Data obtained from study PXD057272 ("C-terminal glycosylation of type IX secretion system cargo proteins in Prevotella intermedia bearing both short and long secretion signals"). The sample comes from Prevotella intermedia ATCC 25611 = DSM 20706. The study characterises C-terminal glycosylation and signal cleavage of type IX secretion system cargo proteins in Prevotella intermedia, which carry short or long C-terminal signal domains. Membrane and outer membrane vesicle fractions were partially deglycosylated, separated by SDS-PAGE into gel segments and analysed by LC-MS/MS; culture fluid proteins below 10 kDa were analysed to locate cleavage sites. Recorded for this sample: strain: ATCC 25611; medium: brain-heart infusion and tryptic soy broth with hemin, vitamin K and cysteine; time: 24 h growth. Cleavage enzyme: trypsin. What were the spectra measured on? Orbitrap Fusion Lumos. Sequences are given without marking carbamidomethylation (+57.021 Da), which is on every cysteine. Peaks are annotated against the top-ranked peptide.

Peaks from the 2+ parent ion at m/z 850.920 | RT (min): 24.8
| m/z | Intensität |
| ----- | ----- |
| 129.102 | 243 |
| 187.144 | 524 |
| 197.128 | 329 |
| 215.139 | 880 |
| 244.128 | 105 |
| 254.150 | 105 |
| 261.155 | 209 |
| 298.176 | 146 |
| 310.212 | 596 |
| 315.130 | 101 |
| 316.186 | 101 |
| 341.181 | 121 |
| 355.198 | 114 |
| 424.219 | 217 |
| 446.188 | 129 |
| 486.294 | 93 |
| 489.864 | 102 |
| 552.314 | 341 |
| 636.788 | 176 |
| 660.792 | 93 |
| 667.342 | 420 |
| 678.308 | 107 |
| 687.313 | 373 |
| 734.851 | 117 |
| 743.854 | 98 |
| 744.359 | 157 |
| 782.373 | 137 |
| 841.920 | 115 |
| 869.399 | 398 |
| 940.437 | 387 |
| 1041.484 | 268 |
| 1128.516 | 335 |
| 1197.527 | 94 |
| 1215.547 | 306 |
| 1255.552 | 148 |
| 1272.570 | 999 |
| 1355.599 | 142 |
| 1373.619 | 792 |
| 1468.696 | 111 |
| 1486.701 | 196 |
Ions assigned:
261.155 y2
424.219 y3
552.314 y4
667.342 y5
782.373 y6
869.399 y7
940.437 y8
1041.484 y9
1128.516 y10
1215.547 y11
1272.570 y12
636.788 y12^2+
1373.619 y13
687.313 y13^2+
1486.701 y14
743.854 y14^2+
215.139 b2
486.294 b5
129.102 y1-H2O
244.128 y2-NH3
1197.527 y11-H2O
1255.552 y12-NH3
1355.599 y13-H2O
678.308 y13-H2O^2+
1468.696 y14-H2O
734.851 y14-H2O^2+
197.128 b2-H2O
310.212 b3-H2O
187.144 a2
841.920 p-H2O^2+
298.176 internal-TLT-H2O
316.186 internal-TLT
446.188 internal-SDDK
744.359 y14^2+ iso1
Leading candidate: LTLTGSSTASDDKYNK, confident, 99%
Mods: none
Calculated mass: 1699.8265 Da
Intensity explained: 94%
Backbone bonds with an ion: 13 of 15